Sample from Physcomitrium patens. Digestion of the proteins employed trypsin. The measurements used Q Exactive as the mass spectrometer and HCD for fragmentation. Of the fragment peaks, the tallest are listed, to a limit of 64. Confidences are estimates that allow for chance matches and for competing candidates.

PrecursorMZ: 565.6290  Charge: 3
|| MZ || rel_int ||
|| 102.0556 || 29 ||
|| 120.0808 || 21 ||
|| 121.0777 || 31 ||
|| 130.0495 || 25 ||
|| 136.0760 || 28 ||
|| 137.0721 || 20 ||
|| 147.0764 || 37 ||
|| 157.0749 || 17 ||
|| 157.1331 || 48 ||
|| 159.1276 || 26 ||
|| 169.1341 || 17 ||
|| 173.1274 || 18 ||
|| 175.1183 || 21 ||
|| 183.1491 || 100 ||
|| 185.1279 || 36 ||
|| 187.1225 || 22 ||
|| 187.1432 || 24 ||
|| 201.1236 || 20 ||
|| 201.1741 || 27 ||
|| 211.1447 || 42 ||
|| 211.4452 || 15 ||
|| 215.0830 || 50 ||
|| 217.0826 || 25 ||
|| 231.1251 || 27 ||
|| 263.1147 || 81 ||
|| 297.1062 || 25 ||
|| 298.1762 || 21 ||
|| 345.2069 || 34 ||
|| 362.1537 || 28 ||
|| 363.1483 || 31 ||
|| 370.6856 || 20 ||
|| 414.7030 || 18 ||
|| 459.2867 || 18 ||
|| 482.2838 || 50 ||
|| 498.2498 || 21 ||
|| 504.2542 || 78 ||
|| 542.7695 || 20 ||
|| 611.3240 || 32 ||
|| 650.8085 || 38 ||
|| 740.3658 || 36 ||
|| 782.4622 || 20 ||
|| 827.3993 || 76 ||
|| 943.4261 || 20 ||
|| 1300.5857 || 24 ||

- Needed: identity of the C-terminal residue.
  Arginine, R.

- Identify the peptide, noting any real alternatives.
  LAPLSEGSISEEGHLR
Probability: 99%
Not ruled out: none

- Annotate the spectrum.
  102.0556  immonium E
157.1331  a2
175.1183  y1
185.1279  b2
298.1762  internal-PLS
370.6856  y6++
482.2838  y4
504.2542  y14+++
542.7695  y10++
611.3240  y5
650.8085  y12++
740.3658  y6
827.3993  y7